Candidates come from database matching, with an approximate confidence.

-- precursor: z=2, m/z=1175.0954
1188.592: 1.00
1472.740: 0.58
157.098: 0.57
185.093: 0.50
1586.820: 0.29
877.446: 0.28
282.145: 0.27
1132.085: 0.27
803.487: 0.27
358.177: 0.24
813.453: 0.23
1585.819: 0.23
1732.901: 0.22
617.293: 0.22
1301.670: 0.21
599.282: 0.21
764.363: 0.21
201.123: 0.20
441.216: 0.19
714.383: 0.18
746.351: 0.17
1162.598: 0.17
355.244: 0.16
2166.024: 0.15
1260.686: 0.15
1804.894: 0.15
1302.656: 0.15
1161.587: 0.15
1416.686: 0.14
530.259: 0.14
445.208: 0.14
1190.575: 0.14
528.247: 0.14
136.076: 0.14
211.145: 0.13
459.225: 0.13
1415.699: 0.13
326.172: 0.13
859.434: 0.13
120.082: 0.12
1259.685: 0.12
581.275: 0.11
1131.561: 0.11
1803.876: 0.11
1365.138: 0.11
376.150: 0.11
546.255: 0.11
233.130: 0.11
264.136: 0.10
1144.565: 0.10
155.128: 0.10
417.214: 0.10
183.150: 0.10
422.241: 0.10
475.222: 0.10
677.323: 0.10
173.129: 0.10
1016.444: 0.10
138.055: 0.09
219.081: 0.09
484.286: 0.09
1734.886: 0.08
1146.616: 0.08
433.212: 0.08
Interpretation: SPPYTAFLGNLPYDVTEESIK(+8.01) (99%)
Modified residues: a heavy SILAC label on K21 | Molecular formula: C102[13C]6H161N21[15N]2O35 | Calculated monoisotopic mass: 2348.1667 Da | Backbone bonds with an ion: 15 of 20 | Protein: Eukaryotic translation initiation factor 4B (EIF4B, P23588) | Protein positions: 93-113 | Neutral mass: 2348.176 Da | Residues the ladder does not order: S1-P2, P12-D14, T16-E17, S19-I20
Peaks accounted for: immonium F 120.08 | immonium Y 136.08 | y1 155.13 | a2 157.10 | int(VT-CO) 173.13 | int(LP-CO) 183.15 | b2 185.09 | int(VT) 201.12 | int(LP) 211.15 | b3-H2O 264.14 | b3 282.15 | y3 355.24 | int(PPY) 358.18 | int(PYD) 376.15 | a4 417.21 | int(PYTA) 433.21 | b4 445.21 | int(PPYT) 459.23 | int(PYDV) 475.22 | y4 484.29 | b5-H2O 528.25 | int(PPYTA) 530.26 | b5 546.26 | b6-H2O 599.28 | b6 617.29 | y6 714.38 | b7-H2O 746.35 | b7 764.36 | y7 813.45 | b8-H2O 859.43 | b8 877.45 | b11-NH3 1144.57 | b11 1161.59 | b11 isotope 1162.60 | y10 1188.59 | y11 1301.67 | y12 1415.70 | y13 1472.74 | y14 1585.82 | y14 isotope 1586.82 | y15 1732.90

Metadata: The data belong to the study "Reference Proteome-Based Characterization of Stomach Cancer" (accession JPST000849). The sample was sourced from Homo sapiens. Recorded for this sample: strain: SNU-16; material: cells; health: stomach cancer; fraction: fraction 6. Proteolysis: trypsin. Tandem mass spectra were obtained on Q Exactive by means of HCD fragmentation.